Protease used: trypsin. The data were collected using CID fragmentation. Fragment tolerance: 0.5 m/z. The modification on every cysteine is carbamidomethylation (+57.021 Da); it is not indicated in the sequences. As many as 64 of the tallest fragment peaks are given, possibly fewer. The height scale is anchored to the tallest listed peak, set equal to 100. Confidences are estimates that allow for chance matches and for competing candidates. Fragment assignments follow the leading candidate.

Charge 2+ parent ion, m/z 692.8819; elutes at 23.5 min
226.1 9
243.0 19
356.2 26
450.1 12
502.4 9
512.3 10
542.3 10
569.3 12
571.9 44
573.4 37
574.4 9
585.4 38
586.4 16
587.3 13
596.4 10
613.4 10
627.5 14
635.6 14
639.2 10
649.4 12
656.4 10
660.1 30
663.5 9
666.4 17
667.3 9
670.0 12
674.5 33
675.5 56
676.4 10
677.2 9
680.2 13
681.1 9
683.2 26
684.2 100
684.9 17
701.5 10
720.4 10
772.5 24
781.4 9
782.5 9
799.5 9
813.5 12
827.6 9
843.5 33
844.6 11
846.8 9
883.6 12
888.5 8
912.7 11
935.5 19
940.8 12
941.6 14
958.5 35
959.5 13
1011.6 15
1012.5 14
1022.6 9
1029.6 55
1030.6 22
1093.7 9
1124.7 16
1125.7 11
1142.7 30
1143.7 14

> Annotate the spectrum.
y4 at 502.4, y5 +A at 573.4, y6 +K at 701.5, y7 +A at 772.5, y8 +A at 843.5, y9 +D at 958.5, y10 +A at 1029.6, y11 +L at 1142.7, y11²⁺ at 571.9, b3 +NQL at 356.2, b5 +AD at 542.3, b6 +A at 613.4, b9 +AKA at 883.6, b10 +Q at 1011.6, b11 +L at 1124.7, b2-NH3 at 226.1, b6-NH3 at 596.4, b7-H2O at 666.4, precursor-H2O²⁺ at 684.2, y5 isotope at 574.4, y8 isotope at 844.6, y9 isotope at 959.5, y10 isotope at 1030.6, b11 isotope at 1125.7, y11 isotope at 1143.7

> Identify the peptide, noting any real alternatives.
NQLADAAKAQLNK
Confidence: 0.99

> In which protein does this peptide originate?
Large ribosomal subunit protein bL20 (rplT, P55873), residues 107 to 119.

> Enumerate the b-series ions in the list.
b3, b5, b6, b9, b10 and b11.

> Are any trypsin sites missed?
Yes, 1; the enzyme did not cut after K8.